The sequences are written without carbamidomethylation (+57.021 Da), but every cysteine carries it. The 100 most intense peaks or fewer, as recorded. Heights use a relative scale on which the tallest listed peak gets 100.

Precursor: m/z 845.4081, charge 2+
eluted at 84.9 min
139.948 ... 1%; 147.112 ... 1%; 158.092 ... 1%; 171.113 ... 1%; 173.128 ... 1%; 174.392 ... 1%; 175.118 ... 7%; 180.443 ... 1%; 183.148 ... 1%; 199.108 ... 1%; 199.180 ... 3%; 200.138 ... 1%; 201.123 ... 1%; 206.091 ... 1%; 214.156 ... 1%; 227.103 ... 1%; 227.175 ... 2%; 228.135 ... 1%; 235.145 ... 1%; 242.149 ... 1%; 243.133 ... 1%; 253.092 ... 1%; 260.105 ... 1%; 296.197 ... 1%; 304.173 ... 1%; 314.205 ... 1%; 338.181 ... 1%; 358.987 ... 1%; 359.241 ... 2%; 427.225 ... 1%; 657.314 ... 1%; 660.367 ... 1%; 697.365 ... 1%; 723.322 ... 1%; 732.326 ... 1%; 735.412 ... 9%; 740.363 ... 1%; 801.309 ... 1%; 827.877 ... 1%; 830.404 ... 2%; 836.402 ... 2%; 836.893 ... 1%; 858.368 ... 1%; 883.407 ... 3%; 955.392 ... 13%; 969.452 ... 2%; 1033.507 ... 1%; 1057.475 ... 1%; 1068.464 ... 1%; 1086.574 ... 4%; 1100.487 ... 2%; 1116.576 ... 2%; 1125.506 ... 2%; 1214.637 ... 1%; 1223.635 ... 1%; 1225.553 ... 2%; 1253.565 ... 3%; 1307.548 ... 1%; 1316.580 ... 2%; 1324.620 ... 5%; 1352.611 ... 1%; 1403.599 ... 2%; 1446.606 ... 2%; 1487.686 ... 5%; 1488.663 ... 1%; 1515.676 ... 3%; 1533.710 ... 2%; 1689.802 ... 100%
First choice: LISMQMGGDLGQVYR and a sodium ion in place of a proton (+21.982 Da), position not fixed by the fragments
Probability: 90%
Could also be: none
Identified fragments: 175.118 (y1) | 338.181 (y2) | 735.412 (y6) | 732.326 (y13++) | 227.175 (b2) | 314.205 (b3) | 955.392 (b9) | 1068.464 (b10) | 1125.506 (b11) | 1253.565 (b12) | 1352.611 (b13) | 1515.676 (b14) | 158.092 (y1-NH3) | 969.452 (y9-NH3) | 1100.487 (y10-NH3) | 1446.606 (y13-NH3) | 723.322 (y13-H2O++) | 296.197 (b3-H2O) | 199.180 (a2) | 1487.686 (a14) | 836.402 (precursor-H2O++) | 1689.802 (precursor)

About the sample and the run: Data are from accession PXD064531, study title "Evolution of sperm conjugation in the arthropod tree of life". Conditions of this sample: organism: Cuerna striata; material: spermatostyles (pooled from several males); extract: SDS-PAGE gel slice, in-gel tryptic digest; fraction: gel slice 2. Proteolytic enzyme: trypsin. Source instrument: Orbitrap Fusion Lumos.